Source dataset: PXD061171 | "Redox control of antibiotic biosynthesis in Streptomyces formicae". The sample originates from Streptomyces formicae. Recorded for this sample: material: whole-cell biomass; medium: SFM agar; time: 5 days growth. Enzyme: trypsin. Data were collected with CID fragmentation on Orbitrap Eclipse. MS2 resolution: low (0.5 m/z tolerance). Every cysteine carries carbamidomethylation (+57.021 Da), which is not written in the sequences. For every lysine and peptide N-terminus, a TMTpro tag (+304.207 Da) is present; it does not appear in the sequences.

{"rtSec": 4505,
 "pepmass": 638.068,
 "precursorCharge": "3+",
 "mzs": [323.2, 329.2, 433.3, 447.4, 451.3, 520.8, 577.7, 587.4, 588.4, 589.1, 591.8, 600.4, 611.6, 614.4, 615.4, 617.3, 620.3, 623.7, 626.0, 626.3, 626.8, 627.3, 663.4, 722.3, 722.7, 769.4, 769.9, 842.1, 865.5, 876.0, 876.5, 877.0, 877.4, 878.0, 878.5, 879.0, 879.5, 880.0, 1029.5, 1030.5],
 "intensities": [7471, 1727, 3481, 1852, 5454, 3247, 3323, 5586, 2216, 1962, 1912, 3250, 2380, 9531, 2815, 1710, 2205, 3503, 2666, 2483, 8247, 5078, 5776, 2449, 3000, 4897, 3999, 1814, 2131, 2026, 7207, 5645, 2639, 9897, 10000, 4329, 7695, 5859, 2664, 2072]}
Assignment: KGVFIGDTVVLR
Estimated probability: 0.90
Alternatives: none close
Modified residues: only the fixed ones
Chemical formula: C76[13C]14H152N18[15N]4O22
Calculated monoisotopic mass: 1911.1803 Da
Intensity explained: 13%
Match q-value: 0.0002
Taxon: Streptomyces formicae
Residues whose order the peaks leave open: K1-V3, G6-D7, T8-R12
Peak labels: 447.4 b3++, 520.8 b4++, 577.7 b5++, 587.4 y5, 663.4 b7++, 865.5 a3